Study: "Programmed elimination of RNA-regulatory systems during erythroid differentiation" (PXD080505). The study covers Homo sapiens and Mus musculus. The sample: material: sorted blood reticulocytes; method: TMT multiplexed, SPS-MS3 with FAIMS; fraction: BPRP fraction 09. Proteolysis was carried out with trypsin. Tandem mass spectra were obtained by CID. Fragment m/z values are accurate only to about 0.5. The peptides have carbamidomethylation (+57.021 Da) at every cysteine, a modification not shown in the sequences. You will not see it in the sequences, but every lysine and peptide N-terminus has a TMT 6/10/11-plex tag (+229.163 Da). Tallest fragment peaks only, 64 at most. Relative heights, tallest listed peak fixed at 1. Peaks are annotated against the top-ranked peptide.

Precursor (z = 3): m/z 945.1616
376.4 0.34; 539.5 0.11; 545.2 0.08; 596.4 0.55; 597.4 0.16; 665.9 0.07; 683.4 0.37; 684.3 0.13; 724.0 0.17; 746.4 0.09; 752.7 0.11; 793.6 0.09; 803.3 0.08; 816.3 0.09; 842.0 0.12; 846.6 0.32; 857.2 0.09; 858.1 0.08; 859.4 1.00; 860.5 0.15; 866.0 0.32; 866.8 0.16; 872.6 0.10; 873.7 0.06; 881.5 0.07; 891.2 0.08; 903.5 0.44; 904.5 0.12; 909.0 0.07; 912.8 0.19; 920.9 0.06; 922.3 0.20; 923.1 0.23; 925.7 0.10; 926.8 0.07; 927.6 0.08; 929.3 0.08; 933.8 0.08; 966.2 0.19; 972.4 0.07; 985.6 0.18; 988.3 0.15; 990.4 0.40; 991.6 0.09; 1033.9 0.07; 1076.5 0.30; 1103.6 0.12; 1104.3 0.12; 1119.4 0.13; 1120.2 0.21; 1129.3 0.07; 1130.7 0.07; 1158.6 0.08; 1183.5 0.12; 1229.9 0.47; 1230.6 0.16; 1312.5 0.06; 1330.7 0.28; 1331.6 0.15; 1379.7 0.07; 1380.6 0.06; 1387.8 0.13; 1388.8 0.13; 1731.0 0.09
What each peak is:
859.4	b6
596.4	y3
1229.9	b22^2
903.5	y6
990.4	y7
683.4	y4
376.4	y1
866.0	b15^2
846.6	y5
1076.5	b19^2
1330.7	b11
922.3	b16^2
966.2	b17^2
985.6	b18-H2O^2
724.0	y11^2
597.4	y3 isotope
988.3	y17^2
860.5	b6 isotope
1331.6	b11 isotope
1119.4	b20^2
1388.8	b12 isotope
1387.8	b12
684.3	y4 isotope
1103.6	y8
904.5	y6 isotope
752.7	y12^2
539.5	y2
816.3	b14^2
746.4	b5
857.2	b15-H2O^2
991.6	y7 isotope
1731.0	b15
803.3	y13^2
1158.6	b9
545.2	b3
972.4	y7-H2O
665.9	b11^2
1130.7	a9
Assignment: VSESNLPSDATGPFVLSGYSGYK
Reliability: near certain, 99%
Modifications: only the fixed ones; Elemental formula: C122[13C]8H199N27[15N]2O41; Monoisotopic mass: 2832.4587 Da; Precursor mass error: +1.5 ppm; Share of listed intensity explained: 75%; Backbone bonds with an ion: 16 of 22; Protein: WD repeat-containing protein 91 (Wdr91, Q7TMQ7); Residues: 641-663; Organism: Mus musculus; Stretches of unproven order: V1-E3, S4-N5, P7-D9, P13-F14